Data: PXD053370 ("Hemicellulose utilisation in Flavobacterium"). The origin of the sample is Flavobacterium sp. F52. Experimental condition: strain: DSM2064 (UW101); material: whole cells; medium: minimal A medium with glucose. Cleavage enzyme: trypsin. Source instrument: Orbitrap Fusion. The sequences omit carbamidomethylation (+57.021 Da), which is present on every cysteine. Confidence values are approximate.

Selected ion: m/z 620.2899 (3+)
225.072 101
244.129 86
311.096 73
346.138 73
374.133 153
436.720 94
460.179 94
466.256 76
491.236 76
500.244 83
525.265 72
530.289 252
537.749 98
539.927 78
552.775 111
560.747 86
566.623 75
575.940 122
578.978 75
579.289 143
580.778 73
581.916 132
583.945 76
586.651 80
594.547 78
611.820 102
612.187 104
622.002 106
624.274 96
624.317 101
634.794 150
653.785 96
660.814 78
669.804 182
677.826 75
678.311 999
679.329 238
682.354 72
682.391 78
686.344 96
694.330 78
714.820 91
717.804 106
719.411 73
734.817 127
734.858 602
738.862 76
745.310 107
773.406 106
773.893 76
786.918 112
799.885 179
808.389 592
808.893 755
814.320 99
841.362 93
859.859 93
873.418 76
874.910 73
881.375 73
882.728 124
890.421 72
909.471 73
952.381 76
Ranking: {"DQFISSFESHYENKK": 0.90}
PTMs: none
Calculated monoisotopic mass: 1857.8533 Da
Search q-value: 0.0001
Peak labels:
225.072 101 ?
244.129 86 ?
311.096 73 ?
346.138 73 ?
374.133 153 b3-NH3
436.720 94 ?
460.179 94 ?
466.256 76 ?
491.236 76 ?
500.244 83 ?
525.265 72 ?
530.289 252 ?
537.749 98 ?
539.927 78 ?
552.775 111 ?
560.747 86 ?
566.623 75 ?
575.940 122 ?
578.978 75 ?
579.289 143 ?
580.778 73 ?
581.916 132 ?
583.945 76 ?
586.651 80 ?
594.547 78 ?
611.820 102 ?
612.187 104 ?
622.002 106 ?
624.274 96 ?
624.317 101 ?
634.794 150 y10++
653.785 96 ?
660.814 78 ?
669.804 182 y11-NH3++
677.826 75 ?
678.311 999 b6
679.329 238 ?
682.354 72 ?
682.391 78 ?
686.344 96 ?
694.330 78 ?
714.820 91 ?
717.804 106 ?
719.411 73 ?
734.817 127 ?
734.858 602 y12++
738.862 76 ?
745.310 107 ?
773.406 106 ?
773.893 76 ?
786.918 112 ?
799.885 179 y13-NH3++
808.389 592 y13++
808.893 755 y13++ iso1
814.320 99 ?
841.362 93 ?
859.859 93 ?
873.418 76 ?
874.910 73 ?
881.375 73 ?
882.728 124 ?
890.421 72 ?
909.471 73 ?
952.381 76 ?